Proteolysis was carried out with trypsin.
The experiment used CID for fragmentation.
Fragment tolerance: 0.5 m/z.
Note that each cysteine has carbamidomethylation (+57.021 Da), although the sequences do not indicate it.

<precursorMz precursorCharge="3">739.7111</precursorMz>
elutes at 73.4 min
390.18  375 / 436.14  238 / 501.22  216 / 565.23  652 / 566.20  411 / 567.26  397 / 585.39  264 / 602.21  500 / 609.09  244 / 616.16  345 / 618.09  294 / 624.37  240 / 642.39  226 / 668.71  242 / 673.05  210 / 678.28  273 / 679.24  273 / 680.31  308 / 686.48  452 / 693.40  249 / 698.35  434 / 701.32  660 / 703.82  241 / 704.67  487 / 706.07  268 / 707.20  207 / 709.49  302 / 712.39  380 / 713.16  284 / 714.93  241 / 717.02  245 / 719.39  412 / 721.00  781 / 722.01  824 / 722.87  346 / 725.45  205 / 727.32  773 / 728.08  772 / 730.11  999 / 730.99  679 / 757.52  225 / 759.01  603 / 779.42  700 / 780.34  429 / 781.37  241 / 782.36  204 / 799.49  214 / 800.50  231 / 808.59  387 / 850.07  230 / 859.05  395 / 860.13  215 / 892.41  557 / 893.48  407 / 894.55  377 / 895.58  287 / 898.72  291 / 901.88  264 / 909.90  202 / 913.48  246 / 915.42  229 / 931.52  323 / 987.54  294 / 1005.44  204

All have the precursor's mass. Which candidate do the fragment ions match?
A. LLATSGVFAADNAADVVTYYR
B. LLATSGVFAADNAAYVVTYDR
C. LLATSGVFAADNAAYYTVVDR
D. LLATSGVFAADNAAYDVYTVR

A: LLATSGVFAADNAADVVTYYR.

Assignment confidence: 99%
Matched peaks: {"501.22": "y3", "602.21": "y4", "624.37": "b7-H2O", "642.39": "b7", "679.24": "y12(2+)", "701.32": "y5", "709.49": "b15(2+)", "714.93": "y13(2+)", "759.01": "b16(2+)", "800.50": "y6", "808.59": "b17(2+)", "850.07": "b18-H2O(2+)", "859.05": "b18(2+)", "909.90": "y17(2+)", "915.42": "y7", "931.52": "b10"}